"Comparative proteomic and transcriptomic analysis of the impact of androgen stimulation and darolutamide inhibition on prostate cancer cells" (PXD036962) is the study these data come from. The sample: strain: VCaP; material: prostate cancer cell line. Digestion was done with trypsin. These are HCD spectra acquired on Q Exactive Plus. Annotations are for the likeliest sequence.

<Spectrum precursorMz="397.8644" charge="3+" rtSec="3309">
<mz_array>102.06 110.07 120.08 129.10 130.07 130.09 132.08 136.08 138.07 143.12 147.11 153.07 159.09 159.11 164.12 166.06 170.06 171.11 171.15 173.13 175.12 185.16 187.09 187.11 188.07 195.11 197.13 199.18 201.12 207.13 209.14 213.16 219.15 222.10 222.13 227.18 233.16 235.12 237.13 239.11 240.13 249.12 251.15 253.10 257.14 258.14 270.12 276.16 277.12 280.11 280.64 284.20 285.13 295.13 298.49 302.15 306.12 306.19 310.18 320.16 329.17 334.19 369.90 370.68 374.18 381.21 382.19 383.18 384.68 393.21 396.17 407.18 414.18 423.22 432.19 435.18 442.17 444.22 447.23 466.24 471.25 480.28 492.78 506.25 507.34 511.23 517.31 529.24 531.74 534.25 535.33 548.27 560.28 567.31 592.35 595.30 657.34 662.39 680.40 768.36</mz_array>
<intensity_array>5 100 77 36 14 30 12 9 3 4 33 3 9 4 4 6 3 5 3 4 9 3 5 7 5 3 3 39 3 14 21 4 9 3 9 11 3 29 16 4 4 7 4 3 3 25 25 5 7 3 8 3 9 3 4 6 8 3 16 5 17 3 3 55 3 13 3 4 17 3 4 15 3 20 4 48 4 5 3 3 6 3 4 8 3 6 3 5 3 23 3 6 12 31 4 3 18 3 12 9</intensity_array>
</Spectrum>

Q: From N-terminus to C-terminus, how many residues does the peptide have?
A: Residues: 9.

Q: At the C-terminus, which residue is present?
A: That is lysine (K).

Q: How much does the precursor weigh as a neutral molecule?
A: 1190.571 Da = 3 × (m/z − 1.00728).

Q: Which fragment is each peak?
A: imm F 120.08 | y1-H2O 129.10 | y1 147.11 | y1-NH3 130.09 | b6++ 384.68 | y2 310.18 | b6 768.36 | imm Y 136.08 | b2 249.12 | b5++ 320.16 | imm E 102.06

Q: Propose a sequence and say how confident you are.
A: TFFSRENYK
Certainty: good

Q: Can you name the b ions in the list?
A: b2, b5 and b6.